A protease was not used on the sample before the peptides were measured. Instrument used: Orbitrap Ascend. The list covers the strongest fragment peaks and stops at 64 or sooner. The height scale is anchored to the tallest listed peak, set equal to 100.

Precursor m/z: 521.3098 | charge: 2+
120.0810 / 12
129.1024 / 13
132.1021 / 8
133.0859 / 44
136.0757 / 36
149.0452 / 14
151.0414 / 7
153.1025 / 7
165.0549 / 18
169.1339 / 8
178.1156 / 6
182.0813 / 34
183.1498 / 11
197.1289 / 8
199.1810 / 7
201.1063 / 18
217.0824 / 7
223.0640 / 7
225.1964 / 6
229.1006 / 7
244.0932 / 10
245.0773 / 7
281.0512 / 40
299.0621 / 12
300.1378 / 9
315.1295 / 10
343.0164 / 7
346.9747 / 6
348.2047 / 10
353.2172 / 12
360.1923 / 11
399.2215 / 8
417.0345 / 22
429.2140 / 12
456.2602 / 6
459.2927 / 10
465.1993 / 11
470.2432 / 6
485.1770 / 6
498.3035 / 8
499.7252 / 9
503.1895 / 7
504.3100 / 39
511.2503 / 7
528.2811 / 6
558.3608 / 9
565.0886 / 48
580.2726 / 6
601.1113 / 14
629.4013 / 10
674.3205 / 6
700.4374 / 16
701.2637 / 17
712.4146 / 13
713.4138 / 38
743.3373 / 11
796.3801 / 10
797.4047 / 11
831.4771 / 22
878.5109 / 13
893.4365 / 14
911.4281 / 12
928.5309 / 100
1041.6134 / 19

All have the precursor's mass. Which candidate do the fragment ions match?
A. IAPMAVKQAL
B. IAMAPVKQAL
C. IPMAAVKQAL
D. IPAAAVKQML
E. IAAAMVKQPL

Best fit: C

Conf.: 0.99
Peak annotations: 132.1021 -> y1, 183.1498 -> a2, 300.1378 -> internal PMA, 456.2602 -> y9-NH3^2, 459.2927 -> y4, 470.2432 -> internal PMAAV, 558.3608 -> y5, 629.4013 -> y6, 700.4374 -> y7, 831.4771 -> y8, 928.5309 -> y9, 1041.6134 -> p